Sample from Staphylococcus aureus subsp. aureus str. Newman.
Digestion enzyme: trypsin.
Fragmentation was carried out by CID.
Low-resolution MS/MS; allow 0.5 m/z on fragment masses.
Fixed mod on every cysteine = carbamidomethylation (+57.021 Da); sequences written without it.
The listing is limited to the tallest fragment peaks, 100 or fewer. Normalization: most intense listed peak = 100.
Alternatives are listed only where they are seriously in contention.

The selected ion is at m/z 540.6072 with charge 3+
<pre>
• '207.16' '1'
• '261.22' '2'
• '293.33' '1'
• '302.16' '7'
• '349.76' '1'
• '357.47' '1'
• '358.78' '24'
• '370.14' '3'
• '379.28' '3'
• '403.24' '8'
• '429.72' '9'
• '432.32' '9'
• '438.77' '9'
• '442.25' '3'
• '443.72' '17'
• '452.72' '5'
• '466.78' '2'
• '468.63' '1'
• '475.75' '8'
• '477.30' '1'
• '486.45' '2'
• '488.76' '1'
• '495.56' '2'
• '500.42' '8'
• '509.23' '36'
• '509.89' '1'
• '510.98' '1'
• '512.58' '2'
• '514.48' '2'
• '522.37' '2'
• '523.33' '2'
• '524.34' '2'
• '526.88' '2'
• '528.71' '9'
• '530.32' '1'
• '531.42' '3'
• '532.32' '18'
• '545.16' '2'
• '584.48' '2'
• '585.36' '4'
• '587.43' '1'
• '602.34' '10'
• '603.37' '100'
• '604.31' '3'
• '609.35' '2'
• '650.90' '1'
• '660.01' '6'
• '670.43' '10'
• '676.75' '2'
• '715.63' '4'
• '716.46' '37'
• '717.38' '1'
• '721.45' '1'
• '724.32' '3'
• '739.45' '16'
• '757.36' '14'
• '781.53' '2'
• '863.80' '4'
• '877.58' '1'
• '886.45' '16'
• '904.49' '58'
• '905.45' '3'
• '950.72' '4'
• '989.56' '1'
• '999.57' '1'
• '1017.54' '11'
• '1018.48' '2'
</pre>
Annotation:
- y6²⁺, 358.78
- b7²⁺, 379.28
- y3, 403.24
- y7²⁺, 432.32
- b4, 442.25
- b8-H2O²⁺, 443.72
- b8²⁺, 452.72
- y8²⁺, 475.75
- b9-H2O²⁺, 500.42
- b9²⁺, 509.23
- b5-H2O, 523.33
- y9-H2O²⁺, 531.42
- y4, 532.32
- y5-H2O, 585.36
- y5, 603.37
- y5 M+1, 604.31
- b11²⁺, 609.35
- b12²⁺, 660.01
- b6, 670.43
- y6, 716.46
- y6 M+1, 717.38
- b7-H2O, 739.45
- b7, 757.36
- b8-H2O, 886.45
- b8, 904.49
- b8 M+1, 905.45
- b9, 1017.54
- b9 M+1, 1018.48
Call: SPEQVESFLAETFK(+8)
ID confidence: 0.99
Other contenders: none in contention
Modifications: a heavy SILAC label on K14 | Formula: C67[13C]6H110N14[15N]2O25 | Calculated mass: 1618.7970 Da | Mass error: +1.7 ppm | Matched intensity: 80% | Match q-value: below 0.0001 | Source protein: Uncharacterized protein (NWMN_0774, A0A0H3K7P7) | Organism: Staphylococcus aureus | Order not fixed by the main ion series: S1-Q4, V5-E6, F13-K14